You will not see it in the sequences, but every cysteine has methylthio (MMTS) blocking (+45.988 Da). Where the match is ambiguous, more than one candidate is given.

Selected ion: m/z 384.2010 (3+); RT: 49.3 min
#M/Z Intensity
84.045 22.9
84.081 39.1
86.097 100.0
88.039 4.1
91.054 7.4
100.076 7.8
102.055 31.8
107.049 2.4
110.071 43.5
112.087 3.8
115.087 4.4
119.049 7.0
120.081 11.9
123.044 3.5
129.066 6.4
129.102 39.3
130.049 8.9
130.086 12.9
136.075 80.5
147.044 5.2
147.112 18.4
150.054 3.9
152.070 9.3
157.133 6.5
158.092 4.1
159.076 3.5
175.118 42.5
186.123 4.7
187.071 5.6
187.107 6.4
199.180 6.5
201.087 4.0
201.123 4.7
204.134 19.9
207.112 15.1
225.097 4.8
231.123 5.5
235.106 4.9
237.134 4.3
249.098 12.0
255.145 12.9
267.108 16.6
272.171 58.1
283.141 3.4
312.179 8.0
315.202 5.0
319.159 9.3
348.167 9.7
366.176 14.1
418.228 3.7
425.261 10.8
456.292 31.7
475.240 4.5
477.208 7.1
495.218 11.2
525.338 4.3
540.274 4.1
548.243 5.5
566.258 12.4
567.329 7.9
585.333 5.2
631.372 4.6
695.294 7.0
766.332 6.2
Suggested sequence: EHVEAEALPR
P(correct): 99%
Modifications: none | Molecular formula: C49H79N15O17 | Monoisotopic mass: 1149.5778 Da | Precursor error: +2.9 ppm | Matched intensity: 53% | Bond coverage: 8 of 9 | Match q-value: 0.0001 | Protein: Arrestin-related trafficking adapter 10 (ART10, P18634) | Protein positions: 497-506 | Observed mass: 1149.581 Da | Order taken from the database: E1-H2
Ion assignments: [(84.045, "immonium E-18"), (86.097, "immonium L/I"), (102.055, "a1"), (110.071, "immonium H"), (112.087, "immonium R-17"), (158.092, "y1-17"), (175.118, "y1"), (201.087, "EA internal"), (237.134, "HV internal"), (249.098, "b2-18"), (255.145, "y2-17"), (267.108, "b2"), (272.171, "y2"), (348.167, "b3-18"), (366.176, "b3"), (456.292, "y4"), (477.208, "b4-18"), (495.218, "b4"), (548.243, "b5-18"), (566.258, "b5"), (567.329, "y5-18"), (585.333, "y5"), (695.294, "b6"), (766.332, "b7")]

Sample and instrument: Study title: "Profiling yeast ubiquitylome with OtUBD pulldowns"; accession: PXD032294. Species sampled: Saccharomyces cerevisiae. Experimental condition: material: whole cell lysate, affinity pulldown eluate; medium: YPD; time: mid-exponential phase. The proteins underwent trypsin digestion. Note that the instrument was Q Exactive.